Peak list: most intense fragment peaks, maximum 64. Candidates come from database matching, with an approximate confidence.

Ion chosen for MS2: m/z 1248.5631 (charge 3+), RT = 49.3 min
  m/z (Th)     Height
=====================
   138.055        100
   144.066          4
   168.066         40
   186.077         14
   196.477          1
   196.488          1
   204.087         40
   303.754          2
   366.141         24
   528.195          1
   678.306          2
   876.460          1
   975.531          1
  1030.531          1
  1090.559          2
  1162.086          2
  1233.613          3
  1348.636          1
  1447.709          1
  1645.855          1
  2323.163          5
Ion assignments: no assignments
Leading candidate: unidentified
Measured neutral mass: 3742.667 Da

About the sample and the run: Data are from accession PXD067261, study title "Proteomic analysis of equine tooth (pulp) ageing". The sample was sourced from Equus caballus. Label-free proteomics of horse cheek tooth dental pulp to characterise protein changes with ageing and dental disease. Teeth came from mature adult, old healthy and diseased (apical infection) horses, with old healthy teeth as age-matched controls for disease. Protease: trypsin. Recorded on Q Exactive HF.